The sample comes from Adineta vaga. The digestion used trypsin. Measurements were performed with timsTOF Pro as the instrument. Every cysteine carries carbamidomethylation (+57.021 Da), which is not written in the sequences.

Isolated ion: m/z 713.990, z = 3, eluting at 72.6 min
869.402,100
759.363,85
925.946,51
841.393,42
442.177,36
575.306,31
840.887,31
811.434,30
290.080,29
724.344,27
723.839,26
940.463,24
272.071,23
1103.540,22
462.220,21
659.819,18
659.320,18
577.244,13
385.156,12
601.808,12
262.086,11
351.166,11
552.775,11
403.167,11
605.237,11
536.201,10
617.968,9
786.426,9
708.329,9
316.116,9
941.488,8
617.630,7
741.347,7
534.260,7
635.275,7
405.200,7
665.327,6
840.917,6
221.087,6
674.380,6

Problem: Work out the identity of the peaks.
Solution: y(3) +EEK (405.200); y(4) +G (462.220); y(5) +L (575.306); y(6) +V (674.380); y(7) +H (811.434); y(8) +E (940.463); y(9) +Y (1103.540); y(10)++ +V (601.808); y(11)++ +D (659.320); y(12)++ +E (723.839); y(13)++ +A (759.363); y(14)++ +Y (840.887); y(15)++ +G (869.402); y(16)++ +L (925.946); y(16)+++ (617.630); b(2) +EC (290.080); b(3) +L (403.167); b(2)-H2O (272.071); b(3)-H2O (385.156); b(4)-H2O (442.177); b(5)-H2O (605.237); a(2) (262.086); AED internal (316.116); y(16)+++ 13C (617.968); y(11)++ 13C (659.819); y(12)++ 13C (724.344); y(14)++ 13C (841.393)

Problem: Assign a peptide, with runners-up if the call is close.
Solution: ECLGYAEDVYEHVLGEEK
Est. probability: 99%